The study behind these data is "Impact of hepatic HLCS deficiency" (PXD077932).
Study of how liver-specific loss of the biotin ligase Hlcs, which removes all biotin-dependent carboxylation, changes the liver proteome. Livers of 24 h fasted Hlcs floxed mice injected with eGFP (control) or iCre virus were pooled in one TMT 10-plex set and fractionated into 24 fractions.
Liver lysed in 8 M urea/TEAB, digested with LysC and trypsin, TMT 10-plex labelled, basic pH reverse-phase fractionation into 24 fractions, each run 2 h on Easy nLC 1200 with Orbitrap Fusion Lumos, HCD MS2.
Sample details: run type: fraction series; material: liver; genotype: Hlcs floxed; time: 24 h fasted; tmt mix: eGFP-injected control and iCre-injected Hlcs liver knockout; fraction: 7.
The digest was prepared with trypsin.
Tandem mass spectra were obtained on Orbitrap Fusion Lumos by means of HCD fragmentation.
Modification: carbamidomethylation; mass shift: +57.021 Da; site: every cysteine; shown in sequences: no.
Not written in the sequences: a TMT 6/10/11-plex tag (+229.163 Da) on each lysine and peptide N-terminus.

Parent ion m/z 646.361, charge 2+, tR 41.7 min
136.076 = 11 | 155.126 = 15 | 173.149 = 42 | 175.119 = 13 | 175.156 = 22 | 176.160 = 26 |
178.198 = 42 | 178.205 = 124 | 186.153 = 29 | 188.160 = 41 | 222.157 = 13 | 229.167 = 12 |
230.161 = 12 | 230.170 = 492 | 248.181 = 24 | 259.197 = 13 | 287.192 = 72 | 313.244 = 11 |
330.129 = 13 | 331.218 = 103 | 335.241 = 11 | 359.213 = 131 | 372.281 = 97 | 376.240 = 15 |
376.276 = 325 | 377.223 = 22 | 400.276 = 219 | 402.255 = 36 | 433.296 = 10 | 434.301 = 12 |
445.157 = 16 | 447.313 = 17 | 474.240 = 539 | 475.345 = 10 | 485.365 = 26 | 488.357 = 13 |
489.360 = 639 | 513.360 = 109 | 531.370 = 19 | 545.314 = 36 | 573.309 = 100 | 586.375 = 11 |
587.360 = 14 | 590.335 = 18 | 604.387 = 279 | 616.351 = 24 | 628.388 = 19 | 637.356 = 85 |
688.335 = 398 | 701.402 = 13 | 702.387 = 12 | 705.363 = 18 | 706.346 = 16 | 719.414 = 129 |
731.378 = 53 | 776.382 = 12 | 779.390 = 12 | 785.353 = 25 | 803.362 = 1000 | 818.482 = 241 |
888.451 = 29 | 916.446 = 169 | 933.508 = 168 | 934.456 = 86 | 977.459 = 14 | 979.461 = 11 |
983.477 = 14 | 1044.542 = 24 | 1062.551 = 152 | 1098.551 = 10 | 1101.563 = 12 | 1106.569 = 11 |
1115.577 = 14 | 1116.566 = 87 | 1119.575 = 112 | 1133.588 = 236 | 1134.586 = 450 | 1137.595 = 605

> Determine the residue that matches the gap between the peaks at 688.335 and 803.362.
Subtraction gives 115.027, which matches the residue mass of aspartate (D) (115.027).

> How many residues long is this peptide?
The peptide is 7 residues long.

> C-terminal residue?
K, lysine.

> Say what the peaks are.
ion	m/z
cleaved tag	230.170
internal DVD	330.129
a1+	331.218
b1+	359.213
y1+	376.276
internal DVDD	445.157
b2+	474.240
y2+	489.360
a3+	545.314
b3+	573.309
y3-H2O+	586.375
y3-NH3+	587.360
y3+	604.387
p-H2O++	637.356
b4+	688.335
y4-H2O+	701.402
y4-NH3+	702.387
y4+	719.414
b5-H2O+	785.353
b5+	803.362
y5+	818.482
a6+	888.451
b6+	916.446
y6+	933.508

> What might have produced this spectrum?
EDVDDIK
Estimated confidence: high

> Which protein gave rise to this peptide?
Synaptosomal-associated protein 47 (Snap47, Q8R570), residues 252 to 258.

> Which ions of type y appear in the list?
y1, y2, y3, y4, y5 and y6.

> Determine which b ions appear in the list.
b1, b2, b3, b4, b5 and b6.

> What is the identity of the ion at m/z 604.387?
Assignment for m/z 604.387: y3+, i.e. the last 3 residues (DIK), charge 1+.